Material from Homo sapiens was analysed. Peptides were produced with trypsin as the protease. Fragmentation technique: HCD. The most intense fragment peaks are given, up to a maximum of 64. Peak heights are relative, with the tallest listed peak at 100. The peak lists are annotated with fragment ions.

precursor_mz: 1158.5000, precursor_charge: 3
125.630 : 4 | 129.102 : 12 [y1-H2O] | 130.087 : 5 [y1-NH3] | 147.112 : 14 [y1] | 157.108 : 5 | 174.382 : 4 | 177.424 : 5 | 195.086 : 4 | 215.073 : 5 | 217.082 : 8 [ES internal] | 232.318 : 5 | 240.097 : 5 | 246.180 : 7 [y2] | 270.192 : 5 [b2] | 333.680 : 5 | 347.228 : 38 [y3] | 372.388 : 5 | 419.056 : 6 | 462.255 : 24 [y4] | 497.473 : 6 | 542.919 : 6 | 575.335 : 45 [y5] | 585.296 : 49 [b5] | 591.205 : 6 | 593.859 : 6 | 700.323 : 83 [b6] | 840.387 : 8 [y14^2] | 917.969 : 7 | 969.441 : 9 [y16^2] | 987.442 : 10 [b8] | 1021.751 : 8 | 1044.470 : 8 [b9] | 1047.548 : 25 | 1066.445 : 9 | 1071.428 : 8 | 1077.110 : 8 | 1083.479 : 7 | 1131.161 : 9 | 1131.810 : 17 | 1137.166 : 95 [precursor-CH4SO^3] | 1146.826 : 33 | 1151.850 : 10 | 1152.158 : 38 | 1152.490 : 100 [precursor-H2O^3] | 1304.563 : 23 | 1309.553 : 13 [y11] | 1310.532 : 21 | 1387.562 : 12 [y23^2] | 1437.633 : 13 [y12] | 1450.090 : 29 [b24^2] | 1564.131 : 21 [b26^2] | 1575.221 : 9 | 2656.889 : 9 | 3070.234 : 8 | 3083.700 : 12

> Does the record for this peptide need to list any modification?
Modified: yes (oxidation on M10).

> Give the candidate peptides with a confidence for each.
RLAEDDWTGM[+15.9949]ESEEENKKDDEEMDIDTVK, probability 95%

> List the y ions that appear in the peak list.
y1, y2, y3, y4, y5, y11, y12, y14, y16 and y23.